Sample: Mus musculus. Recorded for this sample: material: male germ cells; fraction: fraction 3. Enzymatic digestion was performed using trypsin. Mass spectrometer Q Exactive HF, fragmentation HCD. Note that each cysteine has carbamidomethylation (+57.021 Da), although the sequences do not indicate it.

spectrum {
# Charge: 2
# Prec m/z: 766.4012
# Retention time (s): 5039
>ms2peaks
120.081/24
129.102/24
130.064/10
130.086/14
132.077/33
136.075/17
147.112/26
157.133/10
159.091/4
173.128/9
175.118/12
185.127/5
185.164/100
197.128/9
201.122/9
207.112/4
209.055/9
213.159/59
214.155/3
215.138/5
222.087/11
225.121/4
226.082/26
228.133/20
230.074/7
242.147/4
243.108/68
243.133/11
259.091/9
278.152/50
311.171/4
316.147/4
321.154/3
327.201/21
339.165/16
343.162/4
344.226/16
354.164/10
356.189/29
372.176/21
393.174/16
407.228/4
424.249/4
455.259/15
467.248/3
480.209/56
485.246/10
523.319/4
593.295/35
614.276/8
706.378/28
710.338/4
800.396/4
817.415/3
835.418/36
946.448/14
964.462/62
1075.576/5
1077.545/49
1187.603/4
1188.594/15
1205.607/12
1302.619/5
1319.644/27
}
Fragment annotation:
ion	m/z
y1 +K	147.11
y2 +M	278.15
y3 +D	393.17
y4 +S	480.21
y5 +L	593.30
y6 +L	706.38
y7 +E	835.42
y8 +E	964.46
y9 +L	1077.55
y10 +Q	1205.61
y11 +N	1319.64
b2 +VL	213.16
b3 +N	327.20
b4 +Q	455.26
y1-H2O	129.10
y1-NH3	130.09
y7-H2O	817.42
y8-H2O	946.45
y10-H2O	1187.60
y11-NH3	1302.62
a2	185.16
int LS-CO	173.13
int LS	201.12
int QL-CO	214.16
int LE-CO	215.14
int LE-H2O	225.12
int LN	228.13
int QL	242.15
int NQ	243.11
int LE	243.13
int EE	259.09
int LSD	316.15
int LEE-H2O	354.16
int LNQ	356.19
int LEE	372.18
Peptide call: VLNQLEELLSDMK (0.99)
Theoretical neutral mass: 1530.7963 Da
Error: -5.5 ppm
Matched intensity: 75%
Order not fixed by the main ion series: V1-L2